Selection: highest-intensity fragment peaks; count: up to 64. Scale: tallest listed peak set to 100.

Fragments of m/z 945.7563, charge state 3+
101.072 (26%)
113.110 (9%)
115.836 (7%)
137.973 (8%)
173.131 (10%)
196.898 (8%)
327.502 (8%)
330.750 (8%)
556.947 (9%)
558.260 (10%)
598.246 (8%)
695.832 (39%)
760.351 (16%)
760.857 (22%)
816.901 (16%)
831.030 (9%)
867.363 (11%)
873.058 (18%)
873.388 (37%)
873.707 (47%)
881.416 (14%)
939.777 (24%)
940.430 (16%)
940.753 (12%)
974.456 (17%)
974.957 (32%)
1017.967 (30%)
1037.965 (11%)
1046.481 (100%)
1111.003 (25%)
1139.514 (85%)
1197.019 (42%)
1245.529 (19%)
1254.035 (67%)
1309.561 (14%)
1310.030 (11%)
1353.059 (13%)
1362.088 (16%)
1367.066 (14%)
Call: LSQNDGEGSGEELEGGSGEEFGAGPGRGR
Probability correct: 0.90
Modifications: none | Molecular formula: C113H175N37O49 | Theoretical neutral mass: 2834.2339 Da | Mass error: +4.6 ppm | Matched intensity: 69% | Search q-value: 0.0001 | Protein match: Imidazoleglycerol-phosphate dehydratase (hisB, A0A8S0W4G6) | Location: 78-106 | Residues whose order the peaks leave open: L1-Q3, G10-E11, G15-R29
Fragment matches: {"695.832": "y15(2+)", "760.351": "y16(2+)", "816.901": "y17(2+)", "881.416": "y18(2+)", "974.456": "y20(2+)", "1017.967": "y21(2+)", "1046.481": "y22(2+)", "1111.003": "y23(2+)", "1139.514": "y24(2+)", "1197.019": "y25(2+)", "1254.035": "y26(2+)", "558.260": "b5", "1037.965": "y22-NH3(2+)", "1245.529": "y26-NH3(2+)", "1309.561": "y27-NH3(2+)", "1353.059": "y28-NH3(2+)", "598.246": "b6-NH3", "173.131": "a2", "101.072": "immonium Q", "760.857": "y16(2+)+i", "974.957": "y20(2+)+i"}

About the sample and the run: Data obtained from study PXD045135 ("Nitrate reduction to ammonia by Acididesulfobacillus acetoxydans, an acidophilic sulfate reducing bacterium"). Source organism: Acididesulfobacillus acetoxydans. Sample conditions: strain: DSM 29876; material: cells; medium: anoxic basal medium with glycerol and yeast extract; time: mid-exponential phase; treatment: sulfate as electron acceptor (20 mM sulfate). The protease used was trypsin. These are HCD spectra acquired on Orbitrap Exploris 480.